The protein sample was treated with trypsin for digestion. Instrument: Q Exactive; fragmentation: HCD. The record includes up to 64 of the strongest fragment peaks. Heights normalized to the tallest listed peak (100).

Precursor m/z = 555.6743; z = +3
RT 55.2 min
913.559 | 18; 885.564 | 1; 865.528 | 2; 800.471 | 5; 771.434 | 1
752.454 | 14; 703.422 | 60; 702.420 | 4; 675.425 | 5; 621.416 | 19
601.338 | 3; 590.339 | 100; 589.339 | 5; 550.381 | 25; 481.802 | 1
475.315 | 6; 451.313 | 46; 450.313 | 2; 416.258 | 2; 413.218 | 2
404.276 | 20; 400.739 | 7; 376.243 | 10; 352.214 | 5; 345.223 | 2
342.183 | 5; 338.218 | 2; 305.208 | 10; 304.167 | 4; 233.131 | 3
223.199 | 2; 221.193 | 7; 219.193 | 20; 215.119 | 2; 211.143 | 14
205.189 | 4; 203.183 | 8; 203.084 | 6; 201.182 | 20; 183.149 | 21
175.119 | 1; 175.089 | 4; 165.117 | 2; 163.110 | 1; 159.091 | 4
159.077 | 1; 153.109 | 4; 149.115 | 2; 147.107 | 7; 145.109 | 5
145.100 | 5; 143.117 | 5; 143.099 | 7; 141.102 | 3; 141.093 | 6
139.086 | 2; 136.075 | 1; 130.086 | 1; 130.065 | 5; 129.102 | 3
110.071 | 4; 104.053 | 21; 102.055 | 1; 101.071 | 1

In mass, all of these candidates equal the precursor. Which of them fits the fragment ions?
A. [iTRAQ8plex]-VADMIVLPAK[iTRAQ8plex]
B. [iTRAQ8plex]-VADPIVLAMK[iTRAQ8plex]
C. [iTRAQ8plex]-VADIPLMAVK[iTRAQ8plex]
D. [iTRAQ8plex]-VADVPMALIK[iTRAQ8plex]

(C)

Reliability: 90%
Fragment assignments:
590.339	b(3)
703.422	b(4)
451.313	y(1)
550.381	y(2)
104.053	M immonium
183.149	IP-CO internal
404.276	b(1)
621.416	y(3)
913.559	b(6)
211.143	IP internal
752.454	y(4)
305.208	cleaved tag
475.315	b(2)
203.084	MA internal
342.183	PLM internal
675.425	a(4)
800.471	b(5)
175.089	MA-CO internal
413.218	PLMA internal
865.528	y(5)
481.802	y(6)²⁺
885.564	a(6)